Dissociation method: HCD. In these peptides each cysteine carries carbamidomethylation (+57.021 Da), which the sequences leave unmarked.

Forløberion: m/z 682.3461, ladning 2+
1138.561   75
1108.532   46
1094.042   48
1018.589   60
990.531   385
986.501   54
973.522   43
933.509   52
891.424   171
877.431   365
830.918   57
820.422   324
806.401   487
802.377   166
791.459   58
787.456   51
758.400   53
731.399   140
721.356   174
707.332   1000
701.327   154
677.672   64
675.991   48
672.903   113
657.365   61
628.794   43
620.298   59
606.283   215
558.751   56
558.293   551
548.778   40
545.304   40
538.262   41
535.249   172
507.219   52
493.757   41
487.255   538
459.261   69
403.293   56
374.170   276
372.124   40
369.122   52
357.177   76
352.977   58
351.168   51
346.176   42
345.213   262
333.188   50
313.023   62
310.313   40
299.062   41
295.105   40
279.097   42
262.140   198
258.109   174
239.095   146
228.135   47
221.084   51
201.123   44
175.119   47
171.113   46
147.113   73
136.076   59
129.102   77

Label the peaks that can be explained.
y1 (175.119); y3 (333.188); y5 (535.249); y6 (606.283); y7 (707.332); y8 (806.401); y9 (877.431); y10 (990.531); y11^2 (545.304); b3 (374.170); b4 (487.255); b5 (558.293); b6 (657.365); b7 (758.400); a3 (346.176); a4 (459.261); internal AV (171.113); internal VT (201.123); imm(Y) (136.076)

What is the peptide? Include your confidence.
(-17.03)-QYVLAVTASDGTR
Confidence in the match: very high, 99%

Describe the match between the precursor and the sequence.
m/z calculated: 682.3462. Resulting error: -0.2 ppm.